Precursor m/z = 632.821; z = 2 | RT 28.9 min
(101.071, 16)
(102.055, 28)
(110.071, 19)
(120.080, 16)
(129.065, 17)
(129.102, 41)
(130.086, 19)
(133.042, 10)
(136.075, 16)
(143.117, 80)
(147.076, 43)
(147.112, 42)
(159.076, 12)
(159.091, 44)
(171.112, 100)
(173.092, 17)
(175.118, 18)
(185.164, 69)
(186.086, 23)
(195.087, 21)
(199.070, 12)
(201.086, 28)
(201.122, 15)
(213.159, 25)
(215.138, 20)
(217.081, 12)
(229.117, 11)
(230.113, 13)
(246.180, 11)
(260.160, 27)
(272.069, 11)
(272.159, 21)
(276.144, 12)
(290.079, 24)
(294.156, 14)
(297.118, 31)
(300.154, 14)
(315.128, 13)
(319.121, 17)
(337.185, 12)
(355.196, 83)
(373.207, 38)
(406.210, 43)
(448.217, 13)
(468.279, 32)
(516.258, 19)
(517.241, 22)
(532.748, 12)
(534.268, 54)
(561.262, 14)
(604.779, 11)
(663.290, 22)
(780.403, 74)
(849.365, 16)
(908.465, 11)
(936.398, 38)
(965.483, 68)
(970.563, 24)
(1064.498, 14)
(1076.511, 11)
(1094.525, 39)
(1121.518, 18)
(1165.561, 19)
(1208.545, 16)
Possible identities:
1) VAEGQFVQC[+57.0215]VK, probability 99%
Chemical formula: C55H89N15O17S; Monoisotopic mass: 1263.6282 Da; Matched intensity: 47%; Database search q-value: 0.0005; Protein: Ribose-phosphate pyrophosphokinase 4-like (LOC116308110, A0A6P8J9A0); Location: 50-60; Residues the ladder does not order: F6-V7
Fragment matches:
  147.112 y1
  246.180 y2
  406.210 y3
  534.268 y4
  780.403 y6
  908.465 y7
  965.483 y8
  1094.525 y9
  1165.561 y10
  171.112 b2
  300.154 b3
  129.102 y1-H2O
  130.086 y1-NH3
  516.258 y4-H2O
  517.241 y4-NH3
  1076.511 y9-H2O
  143.117 a2
  272.159 a3
  297.118 internal EGQ-H2O
  315.128 internal EGQ
  101.071 immonium Q
  102.055 immonium E
  120.080 immonium F
  133.042 immonium C(cam)

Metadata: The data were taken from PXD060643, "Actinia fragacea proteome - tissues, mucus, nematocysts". In terms of species, the sample is from Actinia fragacea. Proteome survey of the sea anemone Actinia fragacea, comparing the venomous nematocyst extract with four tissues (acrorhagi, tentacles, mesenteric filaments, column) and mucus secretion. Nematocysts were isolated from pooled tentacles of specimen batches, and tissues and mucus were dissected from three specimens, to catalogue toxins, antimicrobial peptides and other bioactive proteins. The sample: extract: SDT buffer protein extract, trypsin digest. Digestion: trypsin. Spectrometer: Q Exactive HF.